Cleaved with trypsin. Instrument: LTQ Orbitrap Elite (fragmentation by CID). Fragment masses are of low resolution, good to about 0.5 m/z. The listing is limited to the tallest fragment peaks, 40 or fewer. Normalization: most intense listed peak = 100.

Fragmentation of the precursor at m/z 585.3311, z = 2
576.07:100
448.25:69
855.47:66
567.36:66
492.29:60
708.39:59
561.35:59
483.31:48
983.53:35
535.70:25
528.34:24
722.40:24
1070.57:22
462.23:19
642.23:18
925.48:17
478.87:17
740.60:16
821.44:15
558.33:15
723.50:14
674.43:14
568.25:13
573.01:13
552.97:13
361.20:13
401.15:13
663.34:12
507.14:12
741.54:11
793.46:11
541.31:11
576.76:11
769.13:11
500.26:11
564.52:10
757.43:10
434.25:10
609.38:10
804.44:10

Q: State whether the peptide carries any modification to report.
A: Negative.

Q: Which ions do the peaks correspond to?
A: 361.20 is y_3 | 448.25 is y_4 | 561.35 is y_5 | 708.39 is y_6 | 855.47 is y_7 | 983.53 is y_8 | 492.29 is y_8^2+ | 1070.57 is y_9 | 535.70 is y_9^2+ | 462.23 is b_4 | 609.38 is b_5 | 722.40 is b_6 | 434.25 is a_4 | 576.07 is precursor-H2O^2+ | 723.50 is b_6 13C

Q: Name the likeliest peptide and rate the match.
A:
1. VSQFFISTLK, probability 99%